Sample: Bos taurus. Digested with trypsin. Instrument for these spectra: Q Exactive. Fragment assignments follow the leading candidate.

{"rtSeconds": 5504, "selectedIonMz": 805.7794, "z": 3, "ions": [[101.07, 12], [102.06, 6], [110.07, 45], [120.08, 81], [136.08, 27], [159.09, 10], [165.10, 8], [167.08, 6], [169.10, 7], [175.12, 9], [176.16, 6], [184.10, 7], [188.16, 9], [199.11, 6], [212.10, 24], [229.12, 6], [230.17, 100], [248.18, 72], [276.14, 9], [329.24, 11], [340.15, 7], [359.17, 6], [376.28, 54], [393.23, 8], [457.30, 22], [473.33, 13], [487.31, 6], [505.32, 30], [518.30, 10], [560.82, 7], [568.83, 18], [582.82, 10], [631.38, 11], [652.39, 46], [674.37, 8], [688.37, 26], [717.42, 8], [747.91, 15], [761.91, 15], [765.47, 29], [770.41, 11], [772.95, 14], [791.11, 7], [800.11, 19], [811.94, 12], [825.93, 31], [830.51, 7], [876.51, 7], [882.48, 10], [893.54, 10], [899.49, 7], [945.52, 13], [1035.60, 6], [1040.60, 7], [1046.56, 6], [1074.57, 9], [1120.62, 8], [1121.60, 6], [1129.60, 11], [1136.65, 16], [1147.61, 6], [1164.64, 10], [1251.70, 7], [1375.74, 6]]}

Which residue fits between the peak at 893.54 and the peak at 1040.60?
Difference 147.06, in line with phenylalanine (F) (residue mass 147.07).

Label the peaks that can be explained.
376.28 y1 +K(tmt) | 505.32 y2 +E | 652.39 y3 +F | 765.47 y4 +L | 893.54 y5 +Q | 1040.60 y6 +F | 1251.70 y8 +PN | 393.23 b1 +(tmt)-Y | 1164.64 b9 | 582.82 b9 2+ | 1375.74 b11 +PN | 688.37 b11 2+ | 761.91 b12 2+ +F | 825.93 b13 2+ +Q | 882.48 b14 2+ +L | 487.31 y2-H2O | 876.51 y5-NH3 | 568.83 y7-H2O 2+ | 770.41 y11-NH3 2+ | 631.38 b3-NH3 | 899.49 b7-NH3 | 1046.56 b8-NH3 | 1147.61 b9-NH3 | 1136.65 a9 | 800.11 prec-NH3 3+ | 199.11 internal TP | 212.10 internal PN | 276.14 internal FQ | 359.17 internal PNF | 101.07 immonium Q | 102.06 immonium E | 120.08 immonium F | 136.08 immonium Y | 230.17 whole tag

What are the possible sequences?
(tmt)-YVRPGGGFTPNFQLFEK(tmt)
Match probability: 99%
Competing matches: none close

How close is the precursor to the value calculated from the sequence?
The mass error is +0.5 ppm, as the calculated m/z is 805.7790.

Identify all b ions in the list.
b1, b9, b11, b12, b13 and b14.

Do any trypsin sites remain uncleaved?
No, none.

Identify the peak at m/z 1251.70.
m/z 1251.70 is assigned as y8, that is, the last 8 residues (PNFQLFEK), charge 1+.